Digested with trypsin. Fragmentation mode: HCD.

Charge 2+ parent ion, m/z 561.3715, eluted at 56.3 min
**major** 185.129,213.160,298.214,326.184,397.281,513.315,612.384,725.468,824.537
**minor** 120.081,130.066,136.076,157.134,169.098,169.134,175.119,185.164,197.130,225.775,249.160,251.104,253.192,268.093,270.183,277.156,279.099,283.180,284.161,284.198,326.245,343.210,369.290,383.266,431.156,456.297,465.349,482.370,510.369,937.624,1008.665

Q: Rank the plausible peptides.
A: LAIVLVGLPAR
Match probability: 99%

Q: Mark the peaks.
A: 725.468 [y_7]; 513.315 [y_5]; 612.384 [y_6]; 824.537 [y_8]; 185.129 [b_2]; 298.214 [b_3]; 213.160 [IV internal]; 326.184 [y_3-NH3]; 397.281 [b_4]; 185.164 [IV-CO internal]; 157.134 [a_2]; 343.210 [y_3]; 175.119 [y_1]; 284.198 [AIV internal]; 937.624 [y_9]; 326.245 [IVL internal]; 456.297 [y_4]; 369.290 [a_4]; 1008.665 [y_10]; 270.183 [LVG internal]; 510.369 [b_5]; 383.266 [LVGL internal]; 482.370 [a_5]; 169.098 [PA internal]

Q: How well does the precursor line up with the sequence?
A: By calculation the m/z is 561.3739, which means an error of -4.2 ppm.

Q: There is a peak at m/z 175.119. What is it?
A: That peak, m/z 175.119, is y_1: the last residue (R), charge 1+.

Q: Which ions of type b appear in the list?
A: b2, b3, b4 and b5.

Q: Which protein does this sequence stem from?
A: CBM20 domain-containing protein (CFC21_010806, A0A9R1IV60), residues 374 to 384; the same sequence is also encoded elsewhere (other genes: 5).